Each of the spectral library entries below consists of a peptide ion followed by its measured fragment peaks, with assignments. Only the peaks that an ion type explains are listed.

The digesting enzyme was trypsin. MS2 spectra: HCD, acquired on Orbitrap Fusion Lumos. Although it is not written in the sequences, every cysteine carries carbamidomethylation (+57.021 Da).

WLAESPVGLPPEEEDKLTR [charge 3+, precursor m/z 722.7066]
159.091 153 immonium W
169.133 54 int PV-CO
175.118 55 y1
185.091 25 int SP
197.128 42 int PV
201.086 34 int AE
254.149 96 int PVG
272.175 428 a2
288.118 36 int AES
300.170 172 b2
341.181 54 int SPVG
367.233 75 int PVGL
371.206 69 b3
500.249 34 b4
517.344 67 y4
558.779 127 y9^2+
569.272 28 b5-H2O
587.281 35 b5
607.305 834 y10^2+
692.360 31 y12^2+
761.414 37 y6
790.417 144 y14^2+
833.934 55 y15^2+
834.434 62 y15^2+ isotope
840.421 43 b8
933.974 104 y17^2+
934.475 133 y17^2+ isotope
953.502 57 b9
1019.500 38 y8
1116.548 208 y9
1195.592 33 y10-H2O
1196.576 33 y10-NH3
1213.601 999 y10
1326.687 25 y11
1383.709 98 y12
Probability correct: 0.99

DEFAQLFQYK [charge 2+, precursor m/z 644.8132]
120.080 784 immonium F
129.102 377 y1-H2O
147.112 346 y1
217.081 410 a2
245.076 999 b2
310.175 595 y2
392.146 301 b3
585.302 387 y4
698.382 552 y5
809.423 445 y6-NH3
Probability correct: 0.99

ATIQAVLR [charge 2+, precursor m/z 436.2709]
101.071 30 immonium Q
145.097 194 a2
155.081 66 b2-H2O
173.092 149 b2
175.119 197 y1
187.144 168 int TI-CO
197.128 136 int TI-H2O
214.155 63 int IQ-CO
215.139 30 int TI
242.149 119 int IQ
268.165 124 b3-H2O
271.176 48 y2-NH3
288.203 95 y2
299.171 25 int QAV
313.186 32 int IQA
350.228 43 y6^2+
387.271 143 y3
458.308 730 y4
569.340 195 y5-NH3
586.366 999 y5
699.449 466 y6
800.496 36 y7
Probability correct: 0.99